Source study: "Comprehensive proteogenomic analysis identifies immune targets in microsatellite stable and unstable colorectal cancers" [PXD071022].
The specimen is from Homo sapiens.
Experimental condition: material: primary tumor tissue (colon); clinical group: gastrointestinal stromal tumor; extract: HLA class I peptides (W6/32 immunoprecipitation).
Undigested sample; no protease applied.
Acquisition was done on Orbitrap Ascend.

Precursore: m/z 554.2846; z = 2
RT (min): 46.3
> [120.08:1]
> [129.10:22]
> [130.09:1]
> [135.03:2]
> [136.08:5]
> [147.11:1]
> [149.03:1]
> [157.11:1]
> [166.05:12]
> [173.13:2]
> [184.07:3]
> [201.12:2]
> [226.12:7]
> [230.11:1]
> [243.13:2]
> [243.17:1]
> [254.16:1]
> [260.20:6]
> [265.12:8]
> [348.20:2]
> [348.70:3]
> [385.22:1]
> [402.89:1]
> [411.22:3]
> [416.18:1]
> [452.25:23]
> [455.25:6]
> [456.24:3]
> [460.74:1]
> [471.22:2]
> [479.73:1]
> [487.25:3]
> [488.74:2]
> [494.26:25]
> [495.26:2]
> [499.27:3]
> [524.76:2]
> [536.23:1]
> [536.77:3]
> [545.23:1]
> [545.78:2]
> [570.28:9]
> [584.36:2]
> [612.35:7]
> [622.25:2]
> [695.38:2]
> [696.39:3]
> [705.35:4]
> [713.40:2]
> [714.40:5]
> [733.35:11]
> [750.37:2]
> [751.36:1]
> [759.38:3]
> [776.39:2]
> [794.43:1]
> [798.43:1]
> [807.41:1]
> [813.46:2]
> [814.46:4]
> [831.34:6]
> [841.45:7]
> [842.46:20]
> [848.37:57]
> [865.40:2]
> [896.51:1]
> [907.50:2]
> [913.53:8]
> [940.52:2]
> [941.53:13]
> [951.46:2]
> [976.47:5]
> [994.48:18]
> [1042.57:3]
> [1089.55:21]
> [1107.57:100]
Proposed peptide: RPAMNYDKL
Confidence: 99%
Modified residues: none
Chemical formula: C48H78N14O14S
Intensity explained: 43%
Observed mass: 1106.555 Da
Fragment matches: 260.20: y2 | 951.46: y8 | 254.16: b2 | 456.24: b4 | 570.28: b5 | 733.35: b6 | 848.37: b7 | 976.47: b8 | 488.74: b8++ | 243.17: y2-NH3 | 831.34: b7-NH3 | 416.18: b7-NH3++ | 479.73: b8-H2O++ | 705.35: a6 | 545.78: prec-NH3++ | 1107.57: prec | 136.08: immonium Y
Likely co-fragmented peptide: RLDNITQVM(ox)/2 at m/z 553.29, with 166.05: y1 | 265.12: y2 | 385.22: b3 | 499.27: b4 | 612.35: b5 | 713.40: b6 | 841.45: b7 | 940.52: b8